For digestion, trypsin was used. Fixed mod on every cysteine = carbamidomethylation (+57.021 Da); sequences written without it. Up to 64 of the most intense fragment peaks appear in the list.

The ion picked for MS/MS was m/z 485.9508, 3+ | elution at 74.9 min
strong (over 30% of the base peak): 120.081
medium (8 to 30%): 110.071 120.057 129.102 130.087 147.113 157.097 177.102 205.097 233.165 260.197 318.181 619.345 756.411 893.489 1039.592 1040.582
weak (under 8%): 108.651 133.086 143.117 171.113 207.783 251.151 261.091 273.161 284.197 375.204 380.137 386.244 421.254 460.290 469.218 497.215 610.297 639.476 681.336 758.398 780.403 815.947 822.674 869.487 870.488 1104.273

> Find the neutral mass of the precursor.
By the relation M = (m/z − 1.00728) × 3, M is 1454.831 Da.

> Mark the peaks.
y1 = 147.113, y2 = 260.197, y5 = 619.345, y6 = 756.411, y7 = 869.487, y9 = 1039.592, b2 = 157.097, y1-NH3 = 130.087, a2 = 129.102, LG-CO internal = 143.117, LG internal = 171.113, GF-CO internal = 177.102, GF internal = 205.097, LH internal = 251.151, ME internal = 261.091, LGL internal = 284.197, GFL internal = 318.181, GFLG internal = 375.204, GLLH internal = 421.254, HMEV internal = 497.215, imm H = 110.071, imm F = 120.081

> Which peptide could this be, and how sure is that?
{"VGFLGLLHMEVIK": "very strong"}